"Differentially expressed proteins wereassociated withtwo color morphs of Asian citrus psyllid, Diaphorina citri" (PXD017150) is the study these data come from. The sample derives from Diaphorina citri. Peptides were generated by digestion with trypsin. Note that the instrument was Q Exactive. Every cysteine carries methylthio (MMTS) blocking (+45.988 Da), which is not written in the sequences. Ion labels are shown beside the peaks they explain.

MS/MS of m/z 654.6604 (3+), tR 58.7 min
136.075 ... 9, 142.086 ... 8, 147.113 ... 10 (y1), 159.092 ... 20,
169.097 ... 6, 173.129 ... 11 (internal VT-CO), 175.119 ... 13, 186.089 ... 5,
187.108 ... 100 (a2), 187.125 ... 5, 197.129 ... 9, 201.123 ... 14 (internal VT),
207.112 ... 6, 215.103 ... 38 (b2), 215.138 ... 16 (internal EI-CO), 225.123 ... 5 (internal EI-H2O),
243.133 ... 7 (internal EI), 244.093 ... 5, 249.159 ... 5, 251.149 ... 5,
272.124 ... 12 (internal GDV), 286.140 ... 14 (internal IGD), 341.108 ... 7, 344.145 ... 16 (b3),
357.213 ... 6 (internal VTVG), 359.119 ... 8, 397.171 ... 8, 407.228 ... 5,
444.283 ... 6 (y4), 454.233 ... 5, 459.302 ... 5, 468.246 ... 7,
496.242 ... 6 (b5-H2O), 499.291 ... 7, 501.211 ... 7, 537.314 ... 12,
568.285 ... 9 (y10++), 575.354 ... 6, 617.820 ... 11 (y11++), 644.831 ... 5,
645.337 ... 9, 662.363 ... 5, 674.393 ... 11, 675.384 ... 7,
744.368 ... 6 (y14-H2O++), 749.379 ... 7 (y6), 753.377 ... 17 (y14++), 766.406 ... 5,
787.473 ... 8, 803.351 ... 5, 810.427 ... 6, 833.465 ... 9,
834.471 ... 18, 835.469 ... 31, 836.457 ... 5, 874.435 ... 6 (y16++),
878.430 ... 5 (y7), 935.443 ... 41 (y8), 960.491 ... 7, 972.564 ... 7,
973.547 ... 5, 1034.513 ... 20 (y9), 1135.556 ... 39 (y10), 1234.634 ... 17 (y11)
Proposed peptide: DVEIGDVVTVGECRPLSK [near certain]
PTMs: only the fixed ones | Calculated monoisotopic mass: 1960.9598 Da | Error: -0.2 ppm | Cleavages seen: 11 of 17 | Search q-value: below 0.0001 | Protein: Small ribosomal subunit protein uS17 (LOC103508035, A0A1S4EAV4) | Position in protein: 115-132 | Species: Diaphorina citri | Precursor neutral mass: 1960.959 Da